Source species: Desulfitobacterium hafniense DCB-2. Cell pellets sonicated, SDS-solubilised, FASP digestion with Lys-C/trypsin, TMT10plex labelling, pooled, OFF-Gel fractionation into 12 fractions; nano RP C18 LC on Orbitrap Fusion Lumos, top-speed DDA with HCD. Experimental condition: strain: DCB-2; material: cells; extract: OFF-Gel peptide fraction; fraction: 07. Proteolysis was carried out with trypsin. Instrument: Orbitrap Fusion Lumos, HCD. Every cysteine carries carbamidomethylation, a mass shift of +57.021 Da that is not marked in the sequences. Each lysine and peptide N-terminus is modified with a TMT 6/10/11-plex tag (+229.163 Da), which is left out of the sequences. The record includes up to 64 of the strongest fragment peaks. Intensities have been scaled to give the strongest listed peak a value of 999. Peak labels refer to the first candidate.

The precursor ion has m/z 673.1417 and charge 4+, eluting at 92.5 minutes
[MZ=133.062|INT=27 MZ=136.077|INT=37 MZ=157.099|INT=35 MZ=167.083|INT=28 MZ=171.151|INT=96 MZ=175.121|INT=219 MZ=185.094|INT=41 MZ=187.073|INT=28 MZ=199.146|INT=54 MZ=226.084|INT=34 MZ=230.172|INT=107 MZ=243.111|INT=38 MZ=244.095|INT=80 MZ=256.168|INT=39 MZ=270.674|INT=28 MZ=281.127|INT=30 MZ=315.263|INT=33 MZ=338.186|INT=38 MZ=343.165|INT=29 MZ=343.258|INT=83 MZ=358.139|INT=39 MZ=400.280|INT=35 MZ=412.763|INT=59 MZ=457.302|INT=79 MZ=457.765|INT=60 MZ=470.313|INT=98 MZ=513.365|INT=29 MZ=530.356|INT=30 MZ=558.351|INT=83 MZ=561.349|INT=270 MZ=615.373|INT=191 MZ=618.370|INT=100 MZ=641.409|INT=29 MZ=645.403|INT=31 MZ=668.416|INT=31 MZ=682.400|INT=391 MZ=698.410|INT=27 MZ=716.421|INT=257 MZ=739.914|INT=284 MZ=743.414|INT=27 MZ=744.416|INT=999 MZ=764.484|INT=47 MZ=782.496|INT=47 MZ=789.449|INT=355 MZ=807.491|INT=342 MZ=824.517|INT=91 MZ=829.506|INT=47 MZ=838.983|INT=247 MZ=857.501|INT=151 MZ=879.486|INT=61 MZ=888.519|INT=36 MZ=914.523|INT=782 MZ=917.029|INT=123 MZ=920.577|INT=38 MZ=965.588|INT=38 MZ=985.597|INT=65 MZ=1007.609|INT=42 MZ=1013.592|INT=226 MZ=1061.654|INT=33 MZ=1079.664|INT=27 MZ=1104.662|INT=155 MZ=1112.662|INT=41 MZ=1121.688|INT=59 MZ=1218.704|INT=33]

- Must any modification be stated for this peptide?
  Modifications to report: none.

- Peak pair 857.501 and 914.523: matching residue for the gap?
  The gap is 57.022, which matches glycine (G), residue mass 57.021.

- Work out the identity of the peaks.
  m/z 175.12: y1 +R
m/z 470.31: y4 +PVV
m/z 824.52: y7 +PTR
m/z 412.76: y7^2+
m/z 1121.69: y10 +PSI
m/z 561.35: y10^2+
m/z 618.37: y11^2+ +N
m/z 682.40: y12^2+ +Q
m/z 739.91: y13^2+ +D
m/z 789.45: y14^2+ +V
m/z 838.98: y15^2+ +V
m/z 888.52: y16^2+ +V
m/z 917.03: y17^2+ +G
m/z 343.26: b1 +L
m/z 457.30: b2 +N
m/z 558.35: b3 +T
m/z 615.37: b4 +G
m/z 744.42: b5 +E
m/z 857.50: b6 +I
m/z 914.52: b7 +G
m/z 1013.59: b8 +V
m/z 1112.66: b9 +V
m/z 807.49: y7-NH3
m/z 920.58: y8-NH3
m/z 1007.61: y9-NH3
m/z 1104.66: y10-NH3
m/z 1218.70: y11-NH3
m/z 315.26: a1
m/z 530.36: a3
m/z 716.42: a5
m/z 829.51: a6
m/z 985.60: a8
m/z 157.10: GV internal
m/z 167.08: PS-H2O internal
m/z 171.15: VV-CO internal
m/z 185.09: PS internal
m/z 187.07: GE internal
m/z 199.15: VV internal
m/z 243.11: QN internal
m/z 244.10: DQ internal
m/z 256.17: GVV internal
m/z 343.17: VDQ internal
m/z 358.14: DQN internal
m/z 230.17: intact tag

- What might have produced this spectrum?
  LNTGEIGVVVDQNPSIPTRPVVR (confident)

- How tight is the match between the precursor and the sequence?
  Compared with the calculated m/z (673.1354), the error amounts to +9.3 ppm.

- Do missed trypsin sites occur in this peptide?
  Missed sites: 0.